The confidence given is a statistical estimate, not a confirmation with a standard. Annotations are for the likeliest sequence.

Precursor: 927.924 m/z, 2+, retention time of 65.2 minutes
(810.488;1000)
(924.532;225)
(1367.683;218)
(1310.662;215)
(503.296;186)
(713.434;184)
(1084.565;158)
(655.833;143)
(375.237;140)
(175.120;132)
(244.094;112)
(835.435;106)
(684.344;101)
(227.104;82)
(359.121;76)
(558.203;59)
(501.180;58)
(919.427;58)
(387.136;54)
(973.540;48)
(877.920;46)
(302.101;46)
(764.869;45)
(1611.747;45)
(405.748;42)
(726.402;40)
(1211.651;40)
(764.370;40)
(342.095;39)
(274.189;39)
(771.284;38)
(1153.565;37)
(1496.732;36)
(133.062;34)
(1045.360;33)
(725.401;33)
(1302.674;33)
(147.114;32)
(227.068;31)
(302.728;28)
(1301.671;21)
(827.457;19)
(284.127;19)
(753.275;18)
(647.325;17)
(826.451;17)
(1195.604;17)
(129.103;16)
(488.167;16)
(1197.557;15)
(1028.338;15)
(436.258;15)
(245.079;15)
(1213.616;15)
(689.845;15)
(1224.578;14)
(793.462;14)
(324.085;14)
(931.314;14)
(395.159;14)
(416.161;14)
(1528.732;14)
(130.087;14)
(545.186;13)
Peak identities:
175.120  y1 +R
274.189  y2 +V
375.237  y3 +T
503.296  y4 +Q
713.434  y6 +PI
810.488  y7 +P
924.532  y8 +N
1084.565  y9 +C(+57.02)
1213.616  y10 +E
1310.662  y11 +P
655.833  y11(2+)
1367.683  y12 +G
684.344  y12(2+)
1496.732  y13 +E
1611.747  y14 +D
244.094  b2 +DQ
359.121  b3 +D
488.167  b4 +E
545.186  b5 +G
771.284  b7 +PE
931.314  b8 +C(+57.02)
1045.360  b9 +N
793.462  y7-NH3
1195.604  y10-H2O
647.325  y11-NH3(2+)
227.068  b2-NH3
342.095  b3-NH3
753.275  b7-H2O
1028.338  b9-NH3
227.104  int. PE
245.079  int. DE
284.127  int. EGP
302.101  int. DEG
387.136  int. PEC(+57.02)
436.258  int. PPIQ
501.180  int. PEC(+57.02)N
Peptide call: DQDEGPEC(+57.02)NPPIQTVR - near certain, 99%
Modifications: carbamidomethylation on C8
Elemental formula: C75H119N23O30S
Calculated mass: 1853.8214 Da
Intensity explained: 80%
Bond coverage: 13 of 15
Measured neutral mass: 1853.833 Da
Order not shown by the fragments: D1-Q2, P11-I12

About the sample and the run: Sample species: Homo sapiens. Conditions of this sample: material: saliva; clinical group: healthy. The data were collected using HCD fragmentation.